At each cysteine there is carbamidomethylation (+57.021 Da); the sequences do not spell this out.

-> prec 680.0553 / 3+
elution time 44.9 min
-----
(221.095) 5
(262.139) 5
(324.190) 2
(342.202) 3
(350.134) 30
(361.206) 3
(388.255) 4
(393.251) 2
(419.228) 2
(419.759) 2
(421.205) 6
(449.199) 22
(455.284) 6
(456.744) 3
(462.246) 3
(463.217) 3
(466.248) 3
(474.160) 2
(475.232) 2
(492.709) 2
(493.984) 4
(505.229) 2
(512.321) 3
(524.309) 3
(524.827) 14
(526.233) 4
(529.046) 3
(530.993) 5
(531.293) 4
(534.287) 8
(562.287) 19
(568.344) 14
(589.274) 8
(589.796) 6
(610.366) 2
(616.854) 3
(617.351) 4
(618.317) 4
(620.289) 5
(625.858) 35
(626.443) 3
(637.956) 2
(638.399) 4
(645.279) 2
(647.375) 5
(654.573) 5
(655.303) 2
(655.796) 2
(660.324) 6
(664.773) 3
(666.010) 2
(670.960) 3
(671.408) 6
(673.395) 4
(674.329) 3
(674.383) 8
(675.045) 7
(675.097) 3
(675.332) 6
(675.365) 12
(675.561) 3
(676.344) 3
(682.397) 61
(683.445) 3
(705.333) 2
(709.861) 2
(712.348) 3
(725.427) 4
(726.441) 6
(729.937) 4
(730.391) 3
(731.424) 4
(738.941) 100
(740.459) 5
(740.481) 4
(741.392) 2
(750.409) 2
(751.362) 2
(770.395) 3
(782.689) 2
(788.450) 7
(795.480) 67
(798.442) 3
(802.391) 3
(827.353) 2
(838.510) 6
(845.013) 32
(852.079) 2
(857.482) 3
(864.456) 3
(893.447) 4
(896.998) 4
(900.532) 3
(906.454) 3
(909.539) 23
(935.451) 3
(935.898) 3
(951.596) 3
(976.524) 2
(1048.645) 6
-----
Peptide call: GYEVLLLDSPIISHLIQK
Confidence in the match: high, 99%
Molecular formula: C95H156N22O27; Calculated mass: 2037.1510 Da; Error: -3.4 ppm; Bonds covered: 13 of 17; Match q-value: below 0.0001; Stretches of unproven order: G1-Y2, H14-L15, I16-K18
Peak identities: 221.095 = b2 | 324.190 = int. EVL-H2O | 342.202 = int. EVL | 350.134 = b3 | 388.255 = y3 | 419.759 = y7^2 | 421.205 = a4 | 449.199 = b4 | 455.284 = int. EVLL | 524.827 = y9^2 | 534.287 = a5 | 562.287 = b5 | 568.344 = y10^2 | 616.854 = y11-H2O^2 | 617.351 = y11-NH3^2 | 625.858 = y11^2 | 638.399 = y5 | 647.375 = a6 | 673.395 = y12-H2O^2 | 674.383 = p-NH3^3 | 675.365 = b6 | 682.397 = y12^2 | 725.427 = y6 | 729.937 = y13-H2O^2 | 738.941 = y13^2 | 788.450 = b7 | 795.480 = y14^2 | 838.510 = y7 | 845.013 = y15^2 | 900.532 = y16-H2O^2 | 909.539 = y16^2 | 951.596 = y8 | 1048.645 = y9

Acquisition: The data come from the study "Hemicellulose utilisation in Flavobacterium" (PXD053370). Taxonomy: Flavobacterium sp. F52. Conditions of this sample: material: whole cells; medium: minimal A medium with glucose. Protease used: trypsin. The instrument in this experiment was Orbitrap Fusion.